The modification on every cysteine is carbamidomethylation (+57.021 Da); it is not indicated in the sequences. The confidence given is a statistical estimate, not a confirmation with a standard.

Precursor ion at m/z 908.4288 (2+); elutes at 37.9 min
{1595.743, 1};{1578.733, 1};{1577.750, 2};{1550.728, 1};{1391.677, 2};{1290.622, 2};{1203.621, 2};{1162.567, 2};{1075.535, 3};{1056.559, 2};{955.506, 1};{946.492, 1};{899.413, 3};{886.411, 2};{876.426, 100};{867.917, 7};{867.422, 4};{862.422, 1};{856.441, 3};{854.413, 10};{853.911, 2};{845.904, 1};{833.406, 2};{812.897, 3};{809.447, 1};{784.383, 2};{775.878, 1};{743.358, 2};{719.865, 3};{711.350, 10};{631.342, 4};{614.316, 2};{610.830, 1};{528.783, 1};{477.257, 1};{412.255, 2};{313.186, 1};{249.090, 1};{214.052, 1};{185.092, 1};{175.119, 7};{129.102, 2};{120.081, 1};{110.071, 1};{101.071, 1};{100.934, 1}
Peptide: TM[+15.9949]EW[+31.9898]FTVLEHYRR
Reliability: 40%
Other candidates: none in contention
Labelled peaks: imm H at 110.07, imm F at 120.08, y1 at 175.12, b2-CH4SO at 185.09, b2 at 249.09, y3-NH3 at 477.26, y8-NH3++ at 528.78, y9++ at 610.83, y4-NH3 at 614.32, y4 at 631.34, y10-NH3++ at 711.35, y10++ at 719.87, y5-NH3 at 743.36, y11-NH3++ at 775.88, y11++ at 784.38, y6-NH3 at 856.44, precursor-CH4SO++ at 876.43, y7-NH3 at 955.51, y8-NH3 at 1056.56, y9-NH3 at 1203.62, y11-NH3 at 1550.73

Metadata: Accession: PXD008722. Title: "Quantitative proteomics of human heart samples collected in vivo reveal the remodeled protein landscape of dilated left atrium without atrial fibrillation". Organism(s): Homo sapiens. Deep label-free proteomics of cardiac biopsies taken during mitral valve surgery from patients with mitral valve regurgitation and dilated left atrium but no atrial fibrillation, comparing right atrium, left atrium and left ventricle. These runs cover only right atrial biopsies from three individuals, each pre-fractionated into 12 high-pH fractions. Sample details: material: right atrium biopsy; clinical group: mitral valve regurgitation; fraction: 6. Peptides were produced with trypsin as the protease. Setup: Q Exactive, HCD.